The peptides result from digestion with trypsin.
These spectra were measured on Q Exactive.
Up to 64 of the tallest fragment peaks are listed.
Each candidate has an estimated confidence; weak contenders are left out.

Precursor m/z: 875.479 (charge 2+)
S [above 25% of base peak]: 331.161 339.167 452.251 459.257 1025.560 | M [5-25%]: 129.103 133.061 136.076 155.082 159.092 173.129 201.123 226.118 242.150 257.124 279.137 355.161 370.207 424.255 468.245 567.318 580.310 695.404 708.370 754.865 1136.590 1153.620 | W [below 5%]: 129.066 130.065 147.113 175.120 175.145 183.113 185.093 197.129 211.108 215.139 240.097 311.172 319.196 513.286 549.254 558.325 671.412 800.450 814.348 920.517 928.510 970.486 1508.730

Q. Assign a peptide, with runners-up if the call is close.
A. QVQLQQPGAELVKPGAS
Reliability: almost certain
Competing matches: n/a

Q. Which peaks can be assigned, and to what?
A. internal GA at 129.066; internal PG at 155.082; b2-NH3 at 211.108; internal QP at 226.118; internal QL at 242.150; internal QQ at 257.124; y4 at 331.161; b3-NH3 at 339.167; internal PGAE at 355.161; internal QLQ at 370.207; b4-NH3 at 452.251; y5 at 459.257; internal PGAEL at 468.245; y11²⁺ at 513.286; y6 at 558.325; internal PGAELV at 567.318; b5-NH3 at 580.310; y7 at 671.412; b6-NH3 at 708.370; y8 at 800.450; y10 at 928.510; y11 at 1025.560; y12-NH3 at 1136.590; y12 at 1153.620